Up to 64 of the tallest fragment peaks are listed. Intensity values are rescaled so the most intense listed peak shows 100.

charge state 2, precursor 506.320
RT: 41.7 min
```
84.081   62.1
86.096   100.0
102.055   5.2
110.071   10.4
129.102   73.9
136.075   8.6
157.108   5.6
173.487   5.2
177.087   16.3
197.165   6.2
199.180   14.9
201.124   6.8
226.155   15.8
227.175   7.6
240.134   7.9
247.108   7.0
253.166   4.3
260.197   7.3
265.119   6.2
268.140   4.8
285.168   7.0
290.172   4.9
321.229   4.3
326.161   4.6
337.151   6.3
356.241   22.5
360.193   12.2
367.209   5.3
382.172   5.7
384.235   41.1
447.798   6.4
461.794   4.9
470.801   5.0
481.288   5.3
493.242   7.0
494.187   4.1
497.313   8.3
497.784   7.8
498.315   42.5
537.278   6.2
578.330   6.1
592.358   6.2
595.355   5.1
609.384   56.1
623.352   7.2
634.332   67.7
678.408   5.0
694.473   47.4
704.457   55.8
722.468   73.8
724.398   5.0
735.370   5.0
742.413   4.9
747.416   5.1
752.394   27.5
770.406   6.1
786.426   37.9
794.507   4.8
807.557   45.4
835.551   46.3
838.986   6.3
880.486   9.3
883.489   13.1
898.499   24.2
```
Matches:
1. RQVPKLLSA [confident, 99%]
Modifications: none; Molecular formula: C45H82N14O12; Calculated monoisotopic mass: 1010.6237 Da
Fragment matches: [(86.096, "imm. L/I"), (722.468, "b(6)"), (84.081, "imm. K-NH3"), (609.384, "b(5)"), (704.457, "b(6)-H2O"), (694.473, "a(6)"), (835.551, "b(7)"), (807.557, "a(7)"), (384.235, "b(3)"), (356.241, "a(3)"), (177.087, "y(2)"), (497.313, "precursor-H2O++"), (285.168, "b(2)"), (592.358, "b(5)-NH3"), (481.288, "b(4)"), (367.209, "b(3)-NH3"), (461.794, "b(8)++"), (290.172, "y(3)"), (268.140, "b(2)-NH3")]

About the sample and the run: The origin of the sample is Homo sapiens. HLA-I complexes from SK-N-MC/HLA-A*02:01 cells were immunoprecipitated (bb7.2 then w6/32) and acid-eluted. Peptides were fractionated on monolithic C18 RP-HPLC into pools, then analysed label-free on an Orbitrap Fusion. Recorded for this sample: run type: fraction series; strain: SK-N-MC expressing HLA-A*02:01; material: cells; health: Ewing sarcoma; treatment: untreated; extract: HLA class I peptides (bb7.2 immunoprecipitation); fraction: 8. Enzyme field: none; sample not digested. Instrument for these spectra: Orbitrap Fusion.